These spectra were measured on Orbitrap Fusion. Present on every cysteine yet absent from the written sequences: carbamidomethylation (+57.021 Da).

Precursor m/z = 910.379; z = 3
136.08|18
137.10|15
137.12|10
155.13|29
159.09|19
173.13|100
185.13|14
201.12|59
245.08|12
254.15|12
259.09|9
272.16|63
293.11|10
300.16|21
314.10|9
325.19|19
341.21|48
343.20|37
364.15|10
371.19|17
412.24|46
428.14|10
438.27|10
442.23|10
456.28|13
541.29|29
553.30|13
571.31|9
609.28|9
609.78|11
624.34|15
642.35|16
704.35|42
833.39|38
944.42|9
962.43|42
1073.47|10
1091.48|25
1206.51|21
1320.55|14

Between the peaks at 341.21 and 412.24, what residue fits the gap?
That is a gap of 71.03, so it matches alanine (A) (residue mass 71.04).

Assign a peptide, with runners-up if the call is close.
SLAALDALNT[Phospho]DDENDEEEYEAWK[Label:13C(6)15N(2)], firm

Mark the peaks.
imm Y (136.08), y1-18 (137.12), y1 (155.13), imm W (159.09), a2 (173.13), internal LA (185.13), b2 (201.12), internal DE (245.08), b3-18 (254.15), internal EE (259.09), b3 (272.16), internal EY (293.11), internal ALD (300.16), b4-18 (325.19), y2 (341.21), b4 (343.20), internal YEA (364.15), internal AALD (371.19), y3 (412.24), b5-18 (438.27), b5 (456.28), y4 (541.29), b6-18 (553.30), b6 (571.31), b7-18 (624.34), b7 (642.35), y5 (704.35), y6 (833.39), y7-18 (944.42), y7 (962.43), y8-18 (1073.47), y8 (1091.48), y9 (1206.51), y10 (1320.55)